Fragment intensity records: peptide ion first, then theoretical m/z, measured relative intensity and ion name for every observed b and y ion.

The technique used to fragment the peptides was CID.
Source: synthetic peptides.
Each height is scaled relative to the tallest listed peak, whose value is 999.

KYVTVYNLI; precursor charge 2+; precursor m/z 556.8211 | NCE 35
245.1860 100 y2
246.6445 20 b4²⁺
292.1656 20 b2
359.2289 130 y3
377.7103 20 b6²⁺
391.2340 420 b3
434.7318 240 b7²⁺
491.2738 949 b8²⁺
492.2816 539 b4
522.2922 689 y4
591.3501 999 b5
621.3607 60 y5
722.4083 250 y6
754.4134 380 b6
821.4767 30 y7
868.4564 490 b7
981.5404 749 b8

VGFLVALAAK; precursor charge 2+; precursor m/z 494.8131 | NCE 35
147.1128 10 y1
157.0972 40 b2
218.1499 60 y2
289.1870 120 y3
304.1656 280 b3
402.2711 190 y4
417.2496 879 b4
445.2789 20 y9²⁺
473.3082 639 y5
516.3181 250 b5
572.3766 999 y6
587.3552 130 b6
685.4607 549 y7
700.4392 120 b7
771.4763 90 b8
832.5291 340 y8
842.5134 60 b9
889.5505 220 y9

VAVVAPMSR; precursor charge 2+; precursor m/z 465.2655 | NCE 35
171.1128 230 b2
175.1190 20 y1
270.1812 450 b3
369.2496 430 b4
380.2127 729 y7²⁺
415.7313 30 y8²⁺
440.2867 649 b5
490.2442 999 y4
561.2814 989 y5
660.3497 889 y6
755.4120 10 b8
759.4182 519 y7
830.4553 40 y8

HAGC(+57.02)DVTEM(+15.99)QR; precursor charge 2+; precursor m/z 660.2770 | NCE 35
209.1033 297 b2
426.1554 27 b4
450.2129 135 y3
541.1824 270 b5
579.2555 81 y4
591.7476 54 y10²⁺
640.2508 189 b6
680.3032 189 y5
741.2985 81 b7
779.3716 243 y6
870.3411 108 b8
894.3986 162 y7
1054.4292 108 y8
1111.4507 999 y9
1145.4351 81 b10
1182.4878 243 y10

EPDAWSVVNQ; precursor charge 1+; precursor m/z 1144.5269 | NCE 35
413.1667 28 b4
459.2562 55 y4
546.2882 222 y5
599.2460 222 b5
686.2780 139 b6
732.3675 111 y6
785.3464 555 b7
803.4046 55 y7
884.4149 833 b8
918.4316 55 y8
998.4578 999 b9
1015.4843 111 y9

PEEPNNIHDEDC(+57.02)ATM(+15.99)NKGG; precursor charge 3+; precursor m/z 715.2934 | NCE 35
227.1026 80 b2
261.1557 10 y3
356.1452 180 b3
375.1987 70 y4
453.1980 10 b4
466.2170 70 b8²⁺
522.2341 50 y5
523.7305 80 b9²⁺
567.2409 20 b5
588.2518 30 b10²⁺
607.2266 10 y11²⁺
623.2817 110 y6
645.7653 240 b11²⁺
675.7561 140 y12²⁺
681.2839 70 b6
694.3188 589 y7
725.7806 10 b12²⁺
732.2981 30 y13²⁺
761.2992 70 b13²⁺
789.3196 30 y14²⁺
794.3679 110 b7
811.8230 30 b14²⁺
846.3411 20 y15²⁺
854.3495 180 y8
885.3407 100 b15²⁺
894.8674 999 y16²⁺
931.4268 30 b8
942.3622 140 b16²⁺
959.3887 310 y17²⁺
969.3765 50 y9
1006.4097 40 b17²⁺
1023.9100 180 y18²⁺
1046.4537 50 b9
1098.4191 60 y10
1213.4459 80 y11
1350.5049 30 y12

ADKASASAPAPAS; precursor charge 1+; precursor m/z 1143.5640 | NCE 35
386.2034 40 b4
442.2296 150 y5
473.2354 50 b5
513.2667 100 y6
544.2725 180 b6
600.2988 50 y7
631.3046 140 b7
671.3359 30 y8
702.3417 999 b8
758.3679 40 y9
799.3945 80 b9
829.4050 30 y10
870.4316 919 b10
957.5000 290 y11
967.4843 40 b11
1038.5215 619 b12
1072.5270 10 y12

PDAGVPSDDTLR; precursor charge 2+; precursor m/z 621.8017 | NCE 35
213.0870 40 b2
284.1241 50 b3
341.1456 60 b4
389.2507 20 y3
402.1983 10 y7²⁺
440.2140 260 b5
451.7325 10 y8²⁺
480.2433 20 y9²⁺
504.2776 30 y4
515.7618 10 y10²⁺
537.2667 20 b6
706.3366 10 y6
739.3257 30 b8
803.3893 999 y7
854.3527 10 b9
902.4578 20 y8
959.4792 50 y9
1030.5164 40 y10

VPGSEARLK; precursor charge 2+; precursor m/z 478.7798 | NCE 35
197.1284 20 b2
380.7192 50 y7²⁺
405.7271 10 b8²⁺
416.2980 10 y3
429.2456 999 y8²⁺
470.2245 270 b5
487.3351 30 y4
616.3777 30 y5
703.4097 20 y6
760.4312 130 y7
810.4468 20 b8
857.4839 20 y8

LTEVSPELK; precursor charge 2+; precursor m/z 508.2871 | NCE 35
215.1390 258 b2
260.1969 54 y2
344.1816 97 b3
401.2213 43 y7²⁺
443.2500 172 b4
451.7451 129 y8²⁺
486.2922 193 y4
530.2820 43 b5
573.3243 494 y5
672.3926 408 y6
756.3774 43 b7
801.4352 999 y7
869.4615 32 b8
902.4829 97 y8

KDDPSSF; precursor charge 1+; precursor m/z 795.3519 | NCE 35
253.1183 30 y2
340.1503 60 y3
359.1561 589 b3
437.2031 999 y4
456.2089 20 b4
543.2409 110 b5
552.2300 160 y5
630.2729 300 b6

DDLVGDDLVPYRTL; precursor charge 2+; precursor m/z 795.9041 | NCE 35
344.1452 90 b3
431.2633 10 y7²⁺
443.2137 140 b4
488.7767 90 y8²⁺
500.2351 70 b5
546.2902 20 y9²⁺
552.3140 30 y4
574.8010 20 y10²⁺
615.2620 110 b6
624.3351 100 y11²⁺
649.3668 350 y5
679.8329 330 b12²⁺
680.8772 410 y12²⁺
730.2890 180 b7
738.3907 839 y13²⁺
748.4352 999 y6
843.3730 519 b8
861.5193 120 y7
942.4415 230 b9
976.5462 90 y8
1039.4943 60 b10
1091.5731 70 y9
1148.5946 410 y10
1202.5576 10 b11
1247.6631 70 y11
1360.7471 100 y12